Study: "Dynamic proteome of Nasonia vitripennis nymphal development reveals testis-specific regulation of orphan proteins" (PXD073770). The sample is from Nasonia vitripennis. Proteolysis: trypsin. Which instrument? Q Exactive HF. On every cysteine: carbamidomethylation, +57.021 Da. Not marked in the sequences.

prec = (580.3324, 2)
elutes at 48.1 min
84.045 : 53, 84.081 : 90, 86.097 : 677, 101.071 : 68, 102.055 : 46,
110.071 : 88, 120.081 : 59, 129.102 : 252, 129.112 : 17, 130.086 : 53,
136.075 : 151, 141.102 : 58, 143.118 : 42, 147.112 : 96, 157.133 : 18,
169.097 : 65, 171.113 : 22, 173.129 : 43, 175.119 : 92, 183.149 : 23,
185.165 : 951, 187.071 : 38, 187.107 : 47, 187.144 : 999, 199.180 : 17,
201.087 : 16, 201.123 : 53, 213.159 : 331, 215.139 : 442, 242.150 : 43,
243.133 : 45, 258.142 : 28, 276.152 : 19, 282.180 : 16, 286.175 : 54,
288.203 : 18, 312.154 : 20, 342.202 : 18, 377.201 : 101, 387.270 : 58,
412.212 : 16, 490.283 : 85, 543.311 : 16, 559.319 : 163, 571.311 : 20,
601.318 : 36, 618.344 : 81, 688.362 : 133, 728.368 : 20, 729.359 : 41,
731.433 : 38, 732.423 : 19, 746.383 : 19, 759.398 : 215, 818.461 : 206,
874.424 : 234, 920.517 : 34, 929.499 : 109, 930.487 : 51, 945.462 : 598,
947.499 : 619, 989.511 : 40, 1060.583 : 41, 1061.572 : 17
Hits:
1) VIESLQLTEK 0.99
Theoretical neutral mass: 1158.6496 Da
Precursor mass error: +0.6 ppm
Matched intensity: 52%
Bonds covered: 9 of 9
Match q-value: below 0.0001
Protein match: 1-Cys peroxiredoxin (100117827, A0A7M7H1T5)
Location: 159-168
Species: Nasonia vitripennis
Stretches of unproven order: none
Peak labels:
185.17: a2+
86.10: imm L/I
947.50: y8+
213.16: b2+
129.10: y1-H2O+
818.46: y7+
929.50: y8-H2O+
377.20: y3+
147.11: y1+
84.08: imm K-NH3
490.28: y4+
618.34: y5+
101.07: imm Q
84.05: imm E-H2O
201.12: int(SL)
130.09: y1-NH3+
930.49: y8-NH3+
102.06: imm E
243.13: int(IE)
242.15: int(LQ)
173.13: int(SL-CO)
1060.58: y9+
731.43: y6+
601.32: y5-NH3+
258.14: y2-H2O+
276.15: y2+
342.20: b3+
Probable co-eluting peptide: TLADAEGDVLR [z=2] - y1+ 175.12, b2+ 215.14, b3+ 286.18, y2+ 288.20, y3+ 387.27, y5+ 559.32, y6+ 688.36, y7+ 759.40, y8+ 874.42, y9+ 945.46